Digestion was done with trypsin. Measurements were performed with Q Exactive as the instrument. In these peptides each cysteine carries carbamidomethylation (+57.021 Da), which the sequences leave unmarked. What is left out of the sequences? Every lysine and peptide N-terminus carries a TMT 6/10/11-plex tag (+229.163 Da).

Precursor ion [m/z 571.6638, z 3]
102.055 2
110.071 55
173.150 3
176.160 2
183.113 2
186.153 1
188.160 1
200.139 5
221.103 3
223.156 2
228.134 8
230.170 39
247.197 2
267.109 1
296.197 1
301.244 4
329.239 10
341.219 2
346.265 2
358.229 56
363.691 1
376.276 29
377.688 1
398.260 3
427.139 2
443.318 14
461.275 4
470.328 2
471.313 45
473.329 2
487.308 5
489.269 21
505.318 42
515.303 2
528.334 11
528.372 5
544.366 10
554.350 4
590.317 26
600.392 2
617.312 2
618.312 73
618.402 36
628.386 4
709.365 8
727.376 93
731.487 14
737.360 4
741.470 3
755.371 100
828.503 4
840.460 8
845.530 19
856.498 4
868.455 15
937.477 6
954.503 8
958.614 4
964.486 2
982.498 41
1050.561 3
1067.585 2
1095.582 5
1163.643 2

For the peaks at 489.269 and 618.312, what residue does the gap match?
Between the peaks lies a gap of 129.043, matching glutamate (E), for which the residue mass is 129.043.

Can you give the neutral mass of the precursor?
First m/z − 1.00728, then × 3: 1711.970 Da.

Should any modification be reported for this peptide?
Nope.

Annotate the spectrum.
755.371 is b4, 727.376 is a4, 618.312 is b3, 110.071 is imm H, 505.318 is y2, 982.498 is b6, 230.170 is tag ion, 618.402 is y3, 376.276 is y1, 590.317 is a3, 489.269 is b2, 845.530 is y5, 868.455 is b5, 731.487 is y4, 329.239 is b1, 840.460 is a5, 228.134 is int. LN, 954.503 is a6, 487.308 is y2-H2O, 1095.582 is b7, 200.139 is int. LN-CO, 301.244 is a1, 958.614 is y6, 737.360 is b4-H2O, 828.503 is y5-NH3, 461.275 is a2, 102.055 is imm E, 341.219 is int. LNL, 427.139 is int. CEH, 1067.585 is a7, 964.486 is b6-H2O, 600.392 is y3-H2O, 267.109 is int. EH

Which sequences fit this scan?
  VCEHLNLLEK (99%)